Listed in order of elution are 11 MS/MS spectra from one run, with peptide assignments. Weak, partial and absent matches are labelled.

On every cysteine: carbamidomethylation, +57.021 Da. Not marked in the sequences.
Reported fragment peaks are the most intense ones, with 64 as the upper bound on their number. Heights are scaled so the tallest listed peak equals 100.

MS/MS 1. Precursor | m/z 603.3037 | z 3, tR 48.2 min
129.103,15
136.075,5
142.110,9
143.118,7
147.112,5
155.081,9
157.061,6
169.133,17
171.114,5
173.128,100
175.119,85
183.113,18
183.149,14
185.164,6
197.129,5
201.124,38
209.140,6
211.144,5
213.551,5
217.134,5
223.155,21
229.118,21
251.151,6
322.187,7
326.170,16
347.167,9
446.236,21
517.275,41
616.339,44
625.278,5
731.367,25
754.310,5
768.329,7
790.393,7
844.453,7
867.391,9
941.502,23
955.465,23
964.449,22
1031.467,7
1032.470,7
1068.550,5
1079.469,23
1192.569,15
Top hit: IDDNGN(-17.03)RVPLDVAVGDR
Assignment confidence: 35%
Competing matches: IDDN(-17.03)GNRVPLDVAVGDR [25%]; IDDN(-17.03)GNRVPIDVAVGDR [15%]
Fragment annotation (best match):
* 175.119 = y1
* 616.339 = y6
* 517.275 = y5
* 201.124 = a2
* 731.367 = y7
* 941.502 = y9
* 964.449 = b9
* 446.236 = y4
* 229.118 = b2
* 169.133 = internal-VP-CO
* 326.170 = internal-PLD
* 1192.569 = b11
* 183.149 = internal-PL-CO
* 347.167 = y3
* 867.391 = b8
* 143.118 = internal-VA-CO
* 768.329 = b7
* 790.393 = y15++
* 844.453 = y8
* 171.114 = internal-VA
* 197.129 = internal-VP
* 211.144 = internal-PL

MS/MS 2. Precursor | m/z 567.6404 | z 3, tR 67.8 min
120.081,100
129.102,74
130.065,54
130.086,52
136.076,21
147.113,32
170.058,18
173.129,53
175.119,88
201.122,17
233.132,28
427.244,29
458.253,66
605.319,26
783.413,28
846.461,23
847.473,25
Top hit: RAAQLNEAGALFPWR selected as M+1
Assignment confidence: 90%
Competing matches: nothing close
Residues the ladder does not order: R1-Q4, L5-E7, G9-L11, P13-W14
Fragment annotation:
* 120.081 = imm. F
* 175.119 = y1
* 458.253 = y3
* 427.244 = b4
* 783.413 = b7
* 605.319 = y4
* 846.461 = y7

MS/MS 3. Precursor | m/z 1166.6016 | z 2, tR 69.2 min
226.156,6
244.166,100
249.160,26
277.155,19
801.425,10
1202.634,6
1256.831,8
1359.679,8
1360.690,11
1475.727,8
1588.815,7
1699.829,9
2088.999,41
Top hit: YILGPAELDGTAITDASAGRDPK selected as M+1
Assignment confidence: 60%
Competing matches: nothing close
Fragment annotation:
* 244.166 = y2
* 249.160 = a2
* 277.155 = b2
* 1360.690 = y14 isotope
* 801.425 = y8
* 1699.829 = y17-NH3
* 1359.679 = y14
* 226.156 = y2-H2O

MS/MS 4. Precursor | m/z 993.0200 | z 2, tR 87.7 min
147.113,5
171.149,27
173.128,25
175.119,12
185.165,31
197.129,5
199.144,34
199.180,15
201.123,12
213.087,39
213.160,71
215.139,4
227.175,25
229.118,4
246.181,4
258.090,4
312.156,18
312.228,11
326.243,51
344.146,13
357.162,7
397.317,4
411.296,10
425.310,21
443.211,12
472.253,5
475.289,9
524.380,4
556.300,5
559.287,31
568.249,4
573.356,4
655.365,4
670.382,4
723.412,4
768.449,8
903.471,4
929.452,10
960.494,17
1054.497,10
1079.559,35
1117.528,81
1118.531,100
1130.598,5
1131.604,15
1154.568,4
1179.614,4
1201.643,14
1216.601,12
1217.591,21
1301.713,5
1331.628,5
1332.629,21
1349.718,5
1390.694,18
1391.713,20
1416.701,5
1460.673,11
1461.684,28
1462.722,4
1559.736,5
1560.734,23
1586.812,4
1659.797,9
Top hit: VLIVVEDVPQFADSPAER selected as M+1
Assignment confidence: 90%
Competing matches: nothing close
Residues the ladder does not order: V1-L2, P9-D13, P15-E17
Fragment annotation:
* 1118.531 = y10 isotope
* 1117.528 = y10
* 213.160 = b2
* 326.243 = b3
* 559.287 = y5
* 185.165 = a2
* 1461.684 = y13 isotope
* 1560.734 = y14 isotope
* 425.310 = b4
* 1332.629 = y12 isotope
* 312.156 = internal-DVP
* 344.146 = internal-VED
* 1216.601 = y11
* 175.119 = y1
* 443.211 = internal-VVED
* 1460.673 = y13
* 312.228 = internal-IVV
* 768.449 = b7
* 472.253 = y4
* 1559.736 = y14
* 1331.628 = y12
* 524.380 = b5
* 397.317 = a4

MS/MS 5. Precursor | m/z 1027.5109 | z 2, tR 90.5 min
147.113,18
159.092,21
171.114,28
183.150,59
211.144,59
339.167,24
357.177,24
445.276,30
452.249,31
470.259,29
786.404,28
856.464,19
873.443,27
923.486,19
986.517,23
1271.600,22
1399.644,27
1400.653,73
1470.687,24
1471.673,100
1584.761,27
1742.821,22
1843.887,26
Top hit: IPTGTLAEDTMTTFEGQLK selected as M+1
Assignment confidence: 90%
Competing matches: nothing close
Residues the ladder does not order: I1-P2, T3-T5, E8-M11, T12-E15, G16-L18
Fragment annotation:
* 1400.653 = y12 isotope
* 183.150 = a2
* 211.144 = b2
* 452.249 = b5-H2O
* 445.276 = y4
* 470.259 = b5
* 1399.644 = y12
* 357.177 = internal-PTGT
* 1470.687 = y13
* 923.486 = y8
* 147.113 = y1

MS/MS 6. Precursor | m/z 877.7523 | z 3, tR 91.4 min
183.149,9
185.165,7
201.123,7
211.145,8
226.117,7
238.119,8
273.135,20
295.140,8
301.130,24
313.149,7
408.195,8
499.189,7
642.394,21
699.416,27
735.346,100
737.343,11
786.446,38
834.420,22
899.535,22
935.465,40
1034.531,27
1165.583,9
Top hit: NWSEVAEYGVGPASM(+15.99)VTVPASSMSR selected as M+3
Assignment confidence: 60%
Competing matches: nothing close
Fragment annotation:
* 735.346 = y7
* 935.465 = y9
* 1034.531 = y10
* 301.130 = b2
* 834.420 = y8
* 273.135 = a2
* 201.123 = internal-VT
* 313.149 = internal-GPAS
* 226.117 = internal-GPA

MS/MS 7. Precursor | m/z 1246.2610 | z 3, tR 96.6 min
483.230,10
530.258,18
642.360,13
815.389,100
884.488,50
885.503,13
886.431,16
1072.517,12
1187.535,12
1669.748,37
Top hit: IEKDLWVPAQDALNADGETPAWQDWAPSTPEER selected as M+1
Assignment confidence: 55%
Competing matches: nothing close
Fragment annotation:
* 815.389 = y7
* 884.488 = b7
* 1669.748 = y14
* 530.258 = y4
* 886.431 = y8
* 1187.535 = y10
* 1072.517 = y9

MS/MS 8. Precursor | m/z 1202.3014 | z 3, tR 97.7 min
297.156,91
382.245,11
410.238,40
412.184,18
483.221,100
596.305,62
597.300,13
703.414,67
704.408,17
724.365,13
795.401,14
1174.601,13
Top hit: ADPQAIQATVDGLPSAVDRAPVNATNIVDSAGTVLR selected as M+2
Assignment confidence: 50%
Competing matches: nothing close
Fragment annotation:
* 483.221 = b5
* 297.156 = internal-PQA
* 703.414 = y7
* 596.305 = b6
* 410.238 = internal-PQAI
* 412.184 = b4
* 795.401 = b8
* 597.300 = internal-PVNATN
* 724.365 = b7

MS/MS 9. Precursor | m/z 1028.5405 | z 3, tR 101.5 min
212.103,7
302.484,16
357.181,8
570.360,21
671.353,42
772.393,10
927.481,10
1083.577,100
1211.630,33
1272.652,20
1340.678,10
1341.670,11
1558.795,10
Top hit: TRVGPFDVTEAVGLDALEGAPTLTPGEAAAR selected as M+2
Assignment confidence: 60%
Competing matches: nothing close
Fragment annotation:
* 1083.577 = y11
* 1211.630 = y13
* 1272.652 = b12
* 1341.670 = y14 isotope
* 1340.678 = y14
* 772.393 = y8

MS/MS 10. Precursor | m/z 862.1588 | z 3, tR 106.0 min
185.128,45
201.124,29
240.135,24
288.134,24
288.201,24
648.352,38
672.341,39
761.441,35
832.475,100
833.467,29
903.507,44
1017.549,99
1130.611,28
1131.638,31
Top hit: IGSLGLLERENATVLNAALMQTLR selected as M+1
Assignment confidence: 85%
Competing matches: nothing close
Residues the ladder does not order: I1-L15, M20-T22, L23-R24
Fragment annotation:
* 832.475 = y7
* 1017.549 = y9
* 185.128 = internal-AL
* 903.507 = y8
* 648.352 = y5
* 761.441 = y6
* 201.124 = internal-SL
* 240.135 = b3-H2O
* 288.201 = y2

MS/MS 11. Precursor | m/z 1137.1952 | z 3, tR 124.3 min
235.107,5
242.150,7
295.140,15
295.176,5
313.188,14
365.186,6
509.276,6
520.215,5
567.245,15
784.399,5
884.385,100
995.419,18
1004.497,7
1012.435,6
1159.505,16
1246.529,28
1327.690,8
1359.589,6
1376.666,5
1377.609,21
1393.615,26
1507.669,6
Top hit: QIAWN(+0.98)GLGYEEDPAGSLTLFSFQPGYSDSMK
Assignment confidence: 80%
Competing matches: nothing close
Fragment annotation:
* 884.385 = y8
* 1246.529 = y11
* 1393.615 = y12
* 1377.609 = b12
* 995.419 = y9-NH3
* 1159.505 = y10
* 567.245 = y5
* 313.188 = b3
* 242.150 = b2
* 1004.497 = b9
* 1012.435 = y9
* 365.186 = y3
* 1359.589 = b12-H2O
* 784.399 = b7
* 235.107 = internal-FS
* 295.176 = b3-H2O

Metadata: The sample was taken from Microbacterium sp. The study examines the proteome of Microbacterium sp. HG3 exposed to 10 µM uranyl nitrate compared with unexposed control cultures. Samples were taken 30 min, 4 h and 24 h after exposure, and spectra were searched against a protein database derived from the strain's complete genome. Sample conditions: strain: HG3. Enzyme: trypsin. Acquisition instrument: Q Exactive HF.